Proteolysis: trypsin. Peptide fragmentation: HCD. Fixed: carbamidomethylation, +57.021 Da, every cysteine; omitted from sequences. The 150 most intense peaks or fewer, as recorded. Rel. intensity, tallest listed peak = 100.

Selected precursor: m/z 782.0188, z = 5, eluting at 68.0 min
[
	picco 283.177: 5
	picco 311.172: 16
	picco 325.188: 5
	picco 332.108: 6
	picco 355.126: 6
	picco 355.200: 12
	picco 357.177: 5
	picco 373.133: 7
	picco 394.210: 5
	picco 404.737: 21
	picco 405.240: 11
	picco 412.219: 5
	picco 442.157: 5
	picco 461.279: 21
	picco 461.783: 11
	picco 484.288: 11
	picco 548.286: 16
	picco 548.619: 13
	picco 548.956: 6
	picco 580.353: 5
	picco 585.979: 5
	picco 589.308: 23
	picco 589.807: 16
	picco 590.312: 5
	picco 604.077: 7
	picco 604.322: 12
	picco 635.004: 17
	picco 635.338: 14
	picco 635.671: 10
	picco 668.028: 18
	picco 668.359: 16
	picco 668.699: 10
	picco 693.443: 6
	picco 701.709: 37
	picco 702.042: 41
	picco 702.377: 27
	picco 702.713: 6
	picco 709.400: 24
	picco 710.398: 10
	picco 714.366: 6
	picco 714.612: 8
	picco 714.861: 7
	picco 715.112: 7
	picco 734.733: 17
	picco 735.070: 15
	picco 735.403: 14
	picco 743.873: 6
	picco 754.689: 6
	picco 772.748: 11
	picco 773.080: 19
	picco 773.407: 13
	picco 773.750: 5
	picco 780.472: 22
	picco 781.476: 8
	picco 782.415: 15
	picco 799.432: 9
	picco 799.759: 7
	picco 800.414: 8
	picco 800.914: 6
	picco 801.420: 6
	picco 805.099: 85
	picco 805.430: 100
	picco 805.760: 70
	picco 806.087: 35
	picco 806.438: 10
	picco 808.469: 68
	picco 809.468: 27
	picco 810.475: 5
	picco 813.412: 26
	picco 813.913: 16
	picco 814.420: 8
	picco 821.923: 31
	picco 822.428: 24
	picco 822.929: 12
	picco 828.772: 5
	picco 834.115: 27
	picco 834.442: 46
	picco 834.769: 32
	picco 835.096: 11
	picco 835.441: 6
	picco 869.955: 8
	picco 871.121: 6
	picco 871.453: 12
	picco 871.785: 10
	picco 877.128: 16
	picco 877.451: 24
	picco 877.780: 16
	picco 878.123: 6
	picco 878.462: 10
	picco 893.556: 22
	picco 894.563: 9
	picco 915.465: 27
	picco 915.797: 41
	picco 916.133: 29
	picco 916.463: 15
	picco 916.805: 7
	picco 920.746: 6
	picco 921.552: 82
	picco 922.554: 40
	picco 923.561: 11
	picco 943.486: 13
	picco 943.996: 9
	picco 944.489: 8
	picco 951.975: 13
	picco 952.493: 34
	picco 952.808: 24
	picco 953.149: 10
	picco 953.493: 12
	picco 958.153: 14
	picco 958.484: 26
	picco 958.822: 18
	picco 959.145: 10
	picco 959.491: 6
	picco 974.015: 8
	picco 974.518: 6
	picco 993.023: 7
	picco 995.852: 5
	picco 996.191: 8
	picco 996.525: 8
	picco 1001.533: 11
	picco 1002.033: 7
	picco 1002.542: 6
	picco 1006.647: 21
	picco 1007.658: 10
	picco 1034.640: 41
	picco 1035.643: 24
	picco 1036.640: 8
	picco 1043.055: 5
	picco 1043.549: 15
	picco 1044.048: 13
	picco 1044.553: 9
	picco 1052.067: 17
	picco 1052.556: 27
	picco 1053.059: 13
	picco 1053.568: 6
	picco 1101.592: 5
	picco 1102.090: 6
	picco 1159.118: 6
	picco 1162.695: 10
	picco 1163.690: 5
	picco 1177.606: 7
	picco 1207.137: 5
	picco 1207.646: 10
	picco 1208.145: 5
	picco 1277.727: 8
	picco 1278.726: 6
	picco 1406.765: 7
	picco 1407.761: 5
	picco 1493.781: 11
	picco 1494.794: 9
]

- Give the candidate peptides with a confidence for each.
  VEVRPQVLIQDESPNVTVFIPPRDAFTGPGQRTSR (99%)

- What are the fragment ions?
  311.172: PNV internal
325.188: PQV internal
332.108: DES internal
355.126: QDE-H2O internal
355.200: b6++
357.177: IQD internal
373.133: QDE internal
404.737: b7++
405.240: b7++ 13C
412.219: PNVT internal
461.279: b8++
461.783: b8++ 13C
484.288: b4
548.286: y15+++
548.619: y15+++ 13C
548.956: y15+++ 13C2
585.979: y16+++
589.308: y11++
589.807: y11++ 13C
590.312: y11++ 13C2
635.004: y17+++
635.338: y17+++ 13C
635.671: y17+++ 13C2
668.028: y18+++
668.359: y18+++ 13C
668.699: y18+++ 13C2
701.709: y19+++
702.042: y19+++ 13C
702.377: y19+++ 13C2
702.713: y19+++ 13C3
709.400: b6
710.398: b6 13C
734.733: y20+++
735.070: y20+++ 13C
735.403: y20+++ 13C2
772.748: y21+++
773.080: y21+++ 13C
773.407: y21+++ 13C2
780.472: a7
781.476: a7 13C
805.099: y22+++
805.430: y22+++ 13C
805.760: y22+++ 13C2
806.087: y22+++ 13C3
808.469: b7
809.468: b7 13C
810.475: b7 13C2
813.412: y15-NH3++
813.913: y15-NH3++ 13C
814.420: y15-NH3++ 13C2
821.923: y15++
822.428: y15++ 13C
822.929: y15++ 13C2
834.115: y23+++
834.442: y23+++ 13C
834.769: y23+++ 13C2
835.096: y23+++ 13C3
869.955: y16-NH3++
877.128: y24+++
893.556: a8
894.563: a8 13C
915.465: y25+++
915.797: y25+++ 13C
916.133: y25+++ 13C2
916.463: y25+++ 13C3
921.552: b8
922.554: b8 13C
923.561: b8 13C2
943.486: y17-NH3++
958.153: y26+++
958.484: y26+++ 13C
958.822: y26+++ 13C2
993.023: y18-NH3++
995.852: y27+++
996.191: y27+++ 13C
996.525: y27+++ 13C2
1001.533: y18++
1002.033: y18++ 13C
1002.542: y18++ 13C2
1006.647: a9
1007.658: a9 13C
1034.640: b9
1035.643: b9 13C
1036.640: b9 13C2
1043.055: y19-H2O++
1043.549: y19-NH3++
1044.048: y19-NH3++ 13C
1044.553: y19-NH3++ 13C2
1052.067: y19++
1101.592: y20++
1102.090: y20++ 13C
1162.695: b10
1163.690: b10 13C
1177.606: y11
1207.137: y22++
1207.646: y22++ 13C
1208.145: y22++ 13C2
1277.727: b11
1278.726: b11 13C
1406.765: b12
1407.761: b12 13C
1493.781: b13
1494.794: b13 13C

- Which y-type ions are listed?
  y11, y15, y16, y17, y18, y19, y20, y21, y22, y23, y24, y25, y26 and y27.

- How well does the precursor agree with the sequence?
  The computed m/z is 782.0182; the error is therefore +0.7 ppm.

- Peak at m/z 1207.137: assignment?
  Identity of m/z 1207.137: y22++ - the last 22 residues (PNVTVFIPPRDAFTGPGQRTSR), charge 2+.

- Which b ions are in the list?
  b4, b6, b7, b8, b9, b10, b11, b12 and b13.